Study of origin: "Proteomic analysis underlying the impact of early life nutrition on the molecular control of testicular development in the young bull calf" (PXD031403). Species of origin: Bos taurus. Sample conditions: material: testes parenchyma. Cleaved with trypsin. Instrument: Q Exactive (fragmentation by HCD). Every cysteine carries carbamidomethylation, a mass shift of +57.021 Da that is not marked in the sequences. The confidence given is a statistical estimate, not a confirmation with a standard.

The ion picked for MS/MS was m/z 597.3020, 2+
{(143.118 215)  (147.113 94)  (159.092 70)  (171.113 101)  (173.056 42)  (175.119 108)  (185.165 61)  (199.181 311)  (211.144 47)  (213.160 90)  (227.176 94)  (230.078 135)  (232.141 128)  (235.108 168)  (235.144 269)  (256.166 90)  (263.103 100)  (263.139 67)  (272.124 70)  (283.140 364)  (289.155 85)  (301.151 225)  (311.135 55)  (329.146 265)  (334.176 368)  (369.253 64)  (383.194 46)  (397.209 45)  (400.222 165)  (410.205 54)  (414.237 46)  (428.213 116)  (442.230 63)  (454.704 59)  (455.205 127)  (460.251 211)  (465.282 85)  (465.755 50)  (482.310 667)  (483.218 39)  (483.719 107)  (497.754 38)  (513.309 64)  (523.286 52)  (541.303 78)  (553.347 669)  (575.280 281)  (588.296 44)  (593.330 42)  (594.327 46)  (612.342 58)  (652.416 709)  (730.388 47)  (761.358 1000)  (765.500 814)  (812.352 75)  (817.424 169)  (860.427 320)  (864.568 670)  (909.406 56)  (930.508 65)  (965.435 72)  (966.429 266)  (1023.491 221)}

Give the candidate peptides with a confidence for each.
GIYVWDVEGR (confidence 99%)

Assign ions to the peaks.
[(761.358, "y(6)"), (334.176, "b(3)"), (860.427, "y(7)"), (575.280, "y(5)"), (1023.491, "y(8)"), (143.118, "a(2)"), (460.251, "y(4)"), (232.141, "y(2)"), (175.119, "y(1)"), (171.113, "b(2)"), (159.092, "imm W"), (588.296, "p-H2O^2")]
Looks chimeric with: GDGVVLVAPPLR/2 at m/z 596.86, with b(2) 173.056, b(3) 230.078, b(4) 329.146, b(5) 428.213, y(4) 482.310, b(6) 541.303, y(5) 553.347, y(6) 652.416, y(7) 765.500, y(8) 864.568